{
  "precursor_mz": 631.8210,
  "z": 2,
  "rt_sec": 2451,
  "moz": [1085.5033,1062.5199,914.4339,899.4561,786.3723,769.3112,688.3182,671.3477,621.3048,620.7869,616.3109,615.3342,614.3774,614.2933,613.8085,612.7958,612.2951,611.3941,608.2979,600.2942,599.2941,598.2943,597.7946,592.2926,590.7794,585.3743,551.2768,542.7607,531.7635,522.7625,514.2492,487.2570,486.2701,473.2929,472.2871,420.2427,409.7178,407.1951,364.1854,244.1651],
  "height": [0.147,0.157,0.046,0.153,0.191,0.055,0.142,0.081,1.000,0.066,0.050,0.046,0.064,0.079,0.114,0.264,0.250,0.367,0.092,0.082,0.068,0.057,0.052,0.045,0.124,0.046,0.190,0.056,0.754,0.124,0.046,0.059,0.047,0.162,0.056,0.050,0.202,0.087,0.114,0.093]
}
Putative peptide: SIYLDNHATTK, probability 0.99
Elemental formula: C55H87N15O19 | Precursor error: -2.2 ppm | Explained intensity: 29% | Bond coverage: 6 of 10 | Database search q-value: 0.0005 | Order not shown by the fragments: S1-I2, N6-H7, T9-K11
Matched peaks: 531.76 = y9^2+, 786.37 = y7, 1062.52 = y9, 899.46 = y8, 522.76 = y9-H2O^2+, 364.19 = b3, 671.35 = y6, 420.24 = y4, 914.43 = b8, 592.29 = b5

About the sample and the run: The sample: organism: acid mine drainage microbial community; material: biofilm; time: time point 0; setting: laboratory bioreactor, 40 °C, aerobic. The digestion used trypsin. MS2 spectra: CID, acquired on LTQ Orbitrap Velos.